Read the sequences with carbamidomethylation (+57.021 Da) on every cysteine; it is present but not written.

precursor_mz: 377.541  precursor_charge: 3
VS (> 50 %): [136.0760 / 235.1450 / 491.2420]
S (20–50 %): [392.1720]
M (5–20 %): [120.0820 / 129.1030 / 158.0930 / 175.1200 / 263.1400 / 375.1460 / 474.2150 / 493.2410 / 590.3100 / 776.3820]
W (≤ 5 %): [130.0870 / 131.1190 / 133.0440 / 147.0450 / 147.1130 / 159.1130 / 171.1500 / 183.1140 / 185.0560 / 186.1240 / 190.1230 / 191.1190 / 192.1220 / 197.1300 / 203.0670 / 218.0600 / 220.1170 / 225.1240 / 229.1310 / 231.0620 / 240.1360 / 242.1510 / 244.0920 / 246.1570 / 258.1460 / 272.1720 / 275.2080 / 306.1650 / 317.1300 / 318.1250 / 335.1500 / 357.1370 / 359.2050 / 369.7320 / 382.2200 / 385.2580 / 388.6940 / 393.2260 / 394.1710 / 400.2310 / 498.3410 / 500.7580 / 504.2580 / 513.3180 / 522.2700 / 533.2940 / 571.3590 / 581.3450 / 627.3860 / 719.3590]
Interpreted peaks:
129.10: y1-18
776.38: y7
147.11: y1
130.09: y1-17
388.69: y7(2+)
242.15: b2
275.21: y2
258.15: y4-18(2+)
225.12: b2-17
533.29: y4
719.36: y6
500.76: y9-17(2+)
Candidate sequences:
1. LQIGGEEEKK, 90%
PTMs: none
Molecular formula: C48H83N13O18
Calculated monoisotopic mass: 1129.5979 Da
Intensity explained: 8%
Bond coverage: 6 of 9
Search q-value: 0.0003
Residues the ladder does not order: L1-Q2, G5-E6

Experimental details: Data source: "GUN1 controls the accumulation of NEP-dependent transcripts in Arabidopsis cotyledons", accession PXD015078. In terms of species, the sample is from Arabidopsis thaliana. Sample details: strain: Col-0; genotype: wild type; material: seedlings (cotyledons); treatment: none (no lincomycin); time: 6 days after sowing; extract: soluble protein fraction. The proteins underwent trypsin digestion. The mass spectrometer was Q Exactive.